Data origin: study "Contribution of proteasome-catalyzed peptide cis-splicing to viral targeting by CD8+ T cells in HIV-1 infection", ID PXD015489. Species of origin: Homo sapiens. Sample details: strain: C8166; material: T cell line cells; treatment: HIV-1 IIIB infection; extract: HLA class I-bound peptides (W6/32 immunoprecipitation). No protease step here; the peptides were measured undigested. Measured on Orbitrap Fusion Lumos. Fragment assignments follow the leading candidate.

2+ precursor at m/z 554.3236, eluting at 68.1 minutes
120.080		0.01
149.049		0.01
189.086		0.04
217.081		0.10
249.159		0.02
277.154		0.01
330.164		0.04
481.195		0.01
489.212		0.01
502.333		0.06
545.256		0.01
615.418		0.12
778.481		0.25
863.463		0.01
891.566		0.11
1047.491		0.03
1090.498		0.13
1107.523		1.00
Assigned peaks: 502.333 = y4, 615.418 = y5 +L, 778.481 = y6 +Y, 891.566 = y7 +I, 217.081 = b2 +SE, 330.164 = b3 +I, 863.463 = b7, 189.086 = a2
ID: SEIYLTRLL, high
PTMs: none
Elemental formula: C51H86N12O15
Calculated mass: 1106.6336 Da
Share of listed intensity explained: 37%
Bond coverage: 5 of 8
Neutral mass: 1106.633 Da
Order not fixed by the main ion series: S1-E2, T6-R7